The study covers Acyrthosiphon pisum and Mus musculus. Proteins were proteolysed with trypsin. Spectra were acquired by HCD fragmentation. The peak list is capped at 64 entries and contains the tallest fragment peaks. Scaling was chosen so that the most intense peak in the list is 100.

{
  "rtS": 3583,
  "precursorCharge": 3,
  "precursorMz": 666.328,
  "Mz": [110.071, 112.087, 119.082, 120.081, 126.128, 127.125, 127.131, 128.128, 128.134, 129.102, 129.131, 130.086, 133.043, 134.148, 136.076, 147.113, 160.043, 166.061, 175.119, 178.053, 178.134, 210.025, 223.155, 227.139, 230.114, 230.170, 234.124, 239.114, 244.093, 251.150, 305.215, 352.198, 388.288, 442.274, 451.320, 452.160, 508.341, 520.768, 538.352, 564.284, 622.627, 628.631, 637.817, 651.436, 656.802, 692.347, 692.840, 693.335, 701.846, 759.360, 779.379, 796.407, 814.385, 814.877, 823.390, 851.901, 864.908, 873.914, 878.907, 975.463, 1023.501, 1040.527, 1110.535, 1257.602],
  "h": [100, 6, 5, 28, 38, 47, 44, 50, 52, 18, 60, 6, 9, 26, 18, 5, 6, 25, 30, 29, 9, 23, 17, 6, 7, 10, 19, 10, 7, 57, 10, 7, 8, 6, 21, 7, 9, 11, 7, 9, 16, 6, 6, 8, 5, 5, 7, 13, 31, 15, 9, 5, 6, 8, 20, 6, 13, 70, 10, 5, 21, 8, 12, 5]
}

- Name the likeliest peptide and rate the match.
  - LHTQDQFSPFSFSSGRR 99%

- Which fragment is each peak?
  110.071 = H immonium | 112.087 = R-NH3 immonium | 120.081 = F immonium | 175.119 = y1+ | 223.155 = a2+ | 230.114 = int(TQ) | 239.114 = int(HT) | 244.093 = int(QD) | 251.150 = b2+ | 352.198 = b3+ | 520.768 = y9++ | 564.284 = y10++ | 628.631 = y16+++ | 637.817 = y11++ | 692.347 = y6-NH3+ | 692.840 = y12-H2O++ | 693.335 = y12-NH3++ | 701.846 = y12++ | 759.360 = y13++ | 779.379 = y7-NH3+ | 796.407 = y7+ | 814.385 = y14-H2O++ | 814.877 = y14-NH3++ | 823.390 = y14++ | 864.908 = y15-H2O++ | 873.914 = y15++ | 1023.501 = y9-NH3+ | 1040.527 = y9+ | 1110.535 = y10-NH3+ | 1257.602 = y11-NH3+